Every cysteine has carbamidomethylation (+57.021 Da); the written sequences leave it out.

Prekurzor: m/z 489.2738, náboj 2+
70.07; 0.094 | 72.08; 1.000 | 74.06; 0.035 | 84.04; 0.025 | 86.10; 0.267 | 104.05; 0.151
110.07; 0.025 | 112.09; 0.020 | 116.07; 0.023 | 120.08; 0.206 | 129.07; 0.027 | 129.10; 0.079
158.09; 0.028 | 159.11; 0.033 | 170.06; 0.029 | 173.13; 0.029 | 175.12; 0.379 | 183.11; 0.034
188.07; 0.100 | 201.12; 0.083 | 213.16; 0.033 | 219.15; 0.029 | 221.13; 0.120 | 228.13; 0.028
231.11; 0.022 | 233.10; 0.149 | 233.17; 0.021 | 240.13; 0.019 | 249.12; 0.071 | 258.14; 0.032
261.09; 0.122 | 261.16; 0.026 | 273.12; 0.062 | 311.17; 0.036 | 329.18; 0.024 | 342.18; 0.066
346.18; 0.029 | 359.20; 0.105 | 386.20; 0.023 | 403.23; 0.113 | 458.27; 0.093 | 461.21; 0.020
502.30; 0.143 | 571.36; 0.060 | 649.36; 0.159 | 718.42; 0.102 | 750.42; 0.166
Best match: AGVTFVLDR
Reliability: very strong
Modified residues: none | Chemical formula: C44H72N12O13 | Bond coverage: 6 of 8 | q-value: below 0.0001 | Order not fixed by the main ion series: A1-G2, L7-D8
Ion assignments:
ion	m/z
Imm-V	72.08
Imm-T	74.06
Imm-L/I	86.10
Imm-R-NH3	112.09
Imm-F	120.08
b2	129.07
y1-NH3	158.09
internal VT-CO	173.13
y1	175.12
internal VT-H2O	183.11
internal VT	201.12
internal TF-CO	221.13
b3	228.13
internal TF-H2O	231.11
internal GVT-H2O	240.13
internal TF	249.12
internal GVT	258.14
y2-NH3	273.12
b4-H2O	311.17
b4	329.18
y3-NH3	386.20
y3	403.23
y4	502.30
y5	649.36
y6	750.42
Probable second peptide in the scan: MEFIVPSR, 2+, precursor 489.76. Ions: b2 261.09, y3 359.20, y4 458.27, y5 571.36, y6 718.42

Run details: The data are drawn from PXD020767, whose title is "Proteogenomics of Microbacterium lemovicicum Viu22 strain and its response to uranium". Source species: Microbacterium sp. LEw-1055. Sample conditions: strain: Viu22. Digestion enzyme: trypsin. The data come from Q Exactive HF.